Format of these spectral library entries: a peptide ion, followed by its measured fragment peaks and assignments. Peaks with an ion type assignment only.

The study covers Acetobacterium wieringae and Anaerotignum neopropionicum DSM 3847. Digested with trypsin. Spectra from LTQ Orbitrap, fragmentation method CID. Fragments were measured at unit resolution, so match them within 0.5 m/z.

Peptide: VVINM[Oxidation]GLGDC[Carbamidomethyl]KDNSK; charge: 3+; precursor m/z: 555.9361
199.15; 0.067 <b2+>,
453.37; 0.059 <y8-H2O++>,
547.17; 0.176 <y10++>,
620.97; 0.050 <y11++>,
677.97; 0.252 <y12++>,
734.32; 1.000 <y13++>,
783.86; 0.141 <y14++>
Estimated confidence: confident

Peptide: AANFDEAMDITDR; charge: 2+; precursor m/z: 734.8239
376.11; 0.137 <a4+ or y6++>,
391.32; 0.604 <y3+>,
404.19; 0.108 <b4+>,
502.24; 0.131 <b5-NH3+>,
504.27; 0.219 <y4+>,
519.28; 0.173 <b5+>,
619.35; 0.627 <y5+>,
631.32; 0.136 <b6-NH3+>,
648.27; 0.219 <b6+>,
663.78; 0.161 <y11++>,
701.30; 0.127 <b7-H2O+>,
702.33; 0.300 <b7-NH3+>,
725.48; 0.575 <parent-H2O++>,
750.40; 0.557 <y6+>,
821.46; 0.778 <y7+>,
833.24; 0.192 <b8-NH3+>,
850.32; 0.196 <b8+>,
950.55; 0.551 <y8+>,
965.23; 0.176 <b9+>,
1065.64; 1.000 <y9+>,
1078.54; 0.325 <b10+>,
1212.39; 0.216 <y10+>,
1294.43; 0.151 <b12+>
Estimated confidence: confident

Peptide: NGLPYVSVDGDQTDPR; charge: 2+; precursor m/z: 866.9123
272.24; 0.318 <y2+>,
285.27; 0.108 <b3+>,
627.19; 0.086 <b6-NH3+>,
644.28; 0.142 <b6+>,
716.03; 0.070 <y13-H2O++>,
724.88; 1.000 <y13++>,
781.51; 0.050 <y14++>,
788.44; 0.149 <y7+>,
802.55; 0.069 <a8+>,
830.29; 0.047 <b8+>,
903.44; 0.266 <y8+>,
945.23; 0.100 <b9+>,
1002.44; 0.121 <y9+ or b10+>,
1089.51; 0.460 <y10+>,
1117.35; 0.040 <b11+>,
1188.57; 0.096 <y11+>,
1245.44; 0.060 <b12+>,
1329.46; 0.035 <b13-NH3+>,
1448.65; 0.916 <y13+>,
1461.48; 0.737 <b14+>
Estimated confidence: confident

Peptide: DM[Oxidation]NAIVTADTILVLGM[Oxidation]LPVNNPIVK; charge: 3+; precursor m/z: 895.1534
448.01; 0.130 <b4+>,
456.38; 0.179 <y4+>,
561.13; 0.358 <b5+>,
570.18; 0.101 <y5+>,
660.32; 0.182 <b6+>,
684.51; 0.119 <y6+>,
772.40; 0.149 <b15++>,
880.55; 1.000 <y8+>,
881.60; 0.188 <y8+ isotope>,
993.51; 0.256 <y9+>,
1012.42; 0.252 <y19++>,
1062.08; 0.240 <y20++>,
1105.69; 0.111 <b21-H2O++>,
1114.49; 0.256 <b21++>,
1118.44; 0.411 <y21++>,
1197.59; 0.358 <y11+>,
1211.46; 0.159 <y23++>,
1269.19; 0.402 <b24++>,
1373.57; 0.133 <b13+>,
1486.67; 0.285 <b14+>,
1803.71; 0.135 <b17+>
Estimated confidence: confident